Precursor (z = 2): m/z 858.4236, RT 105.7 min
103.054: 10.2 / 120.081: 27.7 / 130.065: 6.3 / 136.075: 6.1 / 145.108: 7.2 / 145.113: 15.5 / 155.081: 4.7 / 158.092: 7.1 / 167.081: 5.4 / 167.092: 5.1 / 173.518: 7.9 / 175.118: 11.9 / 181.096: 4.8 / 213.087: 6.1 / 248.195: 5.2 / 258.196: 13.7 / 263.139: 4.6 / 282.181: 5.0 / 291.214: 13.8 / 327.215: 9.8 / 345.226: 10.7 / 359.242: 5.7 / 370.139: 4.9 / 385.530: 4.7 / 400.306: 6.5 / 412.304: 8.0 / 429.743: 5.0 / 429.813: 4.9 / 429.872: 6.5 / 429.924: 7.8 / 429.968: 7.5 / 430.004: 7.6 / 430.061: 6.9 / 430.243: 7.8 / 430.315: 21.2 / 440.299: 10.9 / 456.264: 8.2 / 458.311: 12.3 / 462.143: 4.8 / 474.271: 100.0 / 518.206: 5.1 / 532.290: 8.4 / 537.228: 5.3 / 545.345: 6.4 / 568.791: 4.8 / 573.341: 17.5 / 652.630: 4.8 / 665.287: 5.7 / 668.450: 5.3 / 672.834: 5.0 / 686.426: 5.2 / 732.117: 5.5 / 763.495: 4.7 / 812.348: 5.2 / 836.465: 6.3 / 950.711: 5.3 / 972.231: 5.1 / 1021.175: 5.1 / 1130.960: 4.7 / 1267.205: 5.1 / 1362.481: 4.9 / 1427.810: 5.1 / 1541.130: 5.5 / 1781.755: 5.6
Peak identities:
y1: 175.118
y4: 537.228
y5: 665.287
y6: 812.348
b1: 258.196
b2: 359.242
b3: 474.271
b4: 573.341
b5: 686.426
y1-NH3: 158.092
b3-H2O: 456.264
a4: 545.345
immonium F: 120.081
Putative peptide: [+144.1021]-ITDVIM[+15.9949]AFQAMC[+57.0215]R - 99%
Calculated monoisotopic mass: 1714.8327 Da
Error: -0.0 ppm
Matched intensity: 38%
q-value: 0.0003
Protein: Myosin-11 (MYH11, P35749)
Organism: Homo sapiens
Residues whose order the peaks leave open: M6-A7, A10-C12

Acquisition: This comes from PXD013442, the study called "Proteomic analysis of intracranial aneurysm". This sample is of Homo sapiens origin. Sample details: material: brain vessel tissue; groups in itraq mix: control and three intracranial aneurysm subgroups (pooled). The proteins underwent trypsin digestion. Spectra were acquired by HCD fragmentation; the instrument was LTQ Orbitrap.